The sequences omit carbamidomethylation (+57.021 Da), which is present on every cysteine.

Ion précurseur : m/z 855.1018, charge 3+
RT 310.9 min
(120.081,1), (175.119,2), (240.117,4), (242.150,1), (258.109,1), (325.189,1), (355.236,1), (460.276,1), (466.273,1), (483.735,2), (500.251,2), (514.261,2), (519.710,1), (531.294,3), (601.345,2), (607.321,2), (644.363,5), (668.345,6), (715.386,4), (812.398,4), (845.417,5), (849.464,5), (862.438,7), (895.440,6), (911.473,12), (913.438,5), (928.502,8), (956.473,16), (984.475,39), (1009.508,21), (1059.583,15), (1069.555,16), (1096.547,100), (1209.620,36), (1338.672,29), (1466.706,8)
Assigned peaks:
- 175.12: y1+ +R
- 531.29: y4+ +NLE
- 644.36: y5+ +L
- 862.44: y6+ +W[Dioxidation]
- 1009.51: y7+ +F
- 1096.55: y8+ +S
- 1209.62: y9+ +I
- 1338.67: y10+ +E
- 1466.71: y11+ +Q
- 500.25: b4+
- 668.35: b6+ +PA
- 812.40: b8+ +SG
- 913.44: b9+ +T
- 984.48: b10+ +A
- 514.26: y4-NH3+
- 845.42: y6-NH3+
- 895.44: b9-H2O+
- 483.74: b10-H2O++
- 242.15: internal-LQ
- 258.11: internal-QE
- 120.08: imm. F
Call: LDRDPASGTALQEISFW[Dioxidation]LNLER [90%]
Modified residues: dioxidation on W17; Theoretical neutral mass: 2562.2714 Da; Mass error: +4.7 ppm; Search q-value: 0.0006; From protein: Cytoplasmic dynein 1 heavy chain 1 (DYNC1H1, Q14204); Protein positions: 262-283; Protein's organism: Homo sapiens; Measured neutral mass: 2562.284 Da; Order not shown by the fragments: L1-D4, P5-A6, S7-G8, N19-E21

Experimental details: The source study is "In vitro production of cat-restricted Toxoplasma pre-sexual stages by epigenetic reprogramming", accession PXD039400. Organisms in this study: Homo sapiens and Toxoplasma gondii RH. Conditions of this sample: strain: RH AP2XII-1 mAID / AP2XI-2 mAID; material: infected human foreskin fibroblast cells; genotype: AP2XII-1 and AP2XI-2 conditional double knockdown (auxin-inducible degron); treatment: indole-3-acetic acid (AP2 depletion); time: 48 h; medium: DMEM with 10% fetal bovine serum. Digestion of the proteins employed trypsin. The spectra were recorded on Q Exactive HF.